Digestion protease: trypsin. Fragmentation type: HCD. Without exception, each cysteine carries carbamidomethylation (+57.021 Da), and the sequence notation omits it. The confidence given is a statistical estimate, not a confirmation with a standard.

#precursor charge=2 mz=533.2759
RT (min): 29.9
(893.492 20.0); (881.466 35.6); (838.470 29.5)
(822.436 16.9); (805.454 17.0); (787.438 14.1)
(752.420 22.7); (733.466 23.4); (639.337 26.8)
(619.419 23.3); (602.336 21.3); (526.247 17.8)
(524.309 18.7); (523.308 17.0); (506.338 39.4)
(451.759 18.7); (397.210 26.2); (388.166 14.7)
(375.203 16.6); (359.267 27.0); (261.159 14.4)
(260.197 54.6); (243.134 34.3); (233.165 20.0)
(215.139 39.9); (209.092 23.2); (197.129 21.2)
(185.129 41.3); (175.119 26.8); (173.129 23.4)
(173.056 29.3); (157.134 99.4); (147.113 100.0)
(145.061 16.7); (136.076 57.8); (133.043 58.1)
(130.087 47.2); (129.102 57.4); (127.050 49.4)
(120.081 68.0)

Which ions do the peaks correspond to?
120.081 is immonium F, 129.102 is y(1)-H2O, 130.087 is y(1)-NH3, 133.043 is immonium C(cam), 145.061 is a(2), 147.113 is y(1), 173.056 is b(2), 260.197 is y(2), 359.267 is y(3), 375.203 is int(NIF), 388.166 is int(CNI), 506.338 is y(4), 619.419 is y(5), 733.466 is y(6), 893.492 is y(7)

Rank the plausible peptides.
{"GDCNIFVIK": "99%"}
Further peaks fit a co-eluting peptide: ALEILEYSK, charge 2, m/z 533.30; its peaks: 185.129 is b(2), 397.210 is y(3), 639.337 is y(5), 752.420 is y(6), 881.466 is y(7)